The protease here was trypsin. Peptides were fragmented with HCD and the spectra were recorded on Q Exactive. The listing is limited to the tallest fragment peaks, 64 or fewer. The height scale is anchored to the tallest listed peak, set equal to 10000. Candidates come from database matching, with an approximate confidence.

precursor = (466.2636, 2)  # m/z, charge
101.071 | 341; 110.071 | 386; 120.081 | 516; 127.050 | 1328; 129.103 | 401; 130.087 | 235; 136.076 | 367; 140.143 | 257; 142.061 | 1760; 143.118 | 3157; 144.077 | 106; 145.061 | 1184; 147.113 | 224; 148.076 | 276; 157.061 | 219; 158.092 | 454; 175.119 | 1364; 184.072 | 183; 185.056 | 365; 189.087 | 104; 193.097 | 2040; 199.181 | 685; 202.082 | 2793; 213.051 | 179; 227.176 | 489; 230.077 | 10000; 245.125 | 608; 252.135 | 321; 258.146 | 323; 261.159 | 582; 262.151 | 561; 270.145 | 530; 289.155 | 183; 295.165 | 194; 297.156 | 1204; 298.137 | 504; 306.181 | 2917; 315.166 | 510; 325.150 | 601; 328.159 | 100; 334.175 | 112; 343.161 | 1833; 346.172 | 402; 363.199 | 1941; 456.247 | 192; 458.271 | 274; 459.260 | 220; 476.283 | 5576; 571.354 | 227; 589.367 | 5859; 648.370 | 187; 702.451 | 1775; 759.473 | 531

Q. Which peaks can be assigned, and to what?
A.
175.119  y_1
262.151  y_2
363.199  y_3
476.283  y_4
589.367  y_5
702.451  y_6
759.473  y_7
230.077  b_2
343.161  b_3
456.247  b_4
158.092  y_1-NH3
245.125  y_2-NH3
346.172  y_3-NH3
458.271  y_4-H2O
459.260  y_4-NH3
571.354  y_5-H2O
325.150  b_3-H2O
145.061  a_1
202.082  a_2
315.166  a_3
189.087  int. TS
199.181  int. LI-CO
227.176  int. LI

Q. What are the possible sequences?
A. [Carbamidomethyl]-DGLILTSR (prob. 85%); or D[Carbamidomethyl]GLILTSR (prob. 5%)

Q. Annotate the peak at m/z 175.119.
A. Peak m/z 175.119 -> y_1: the last residue (R), charge 1+.

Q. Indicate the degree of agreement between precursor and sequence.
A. With a calculated m/z of 466.2640, the error comes to -0.9 ppm.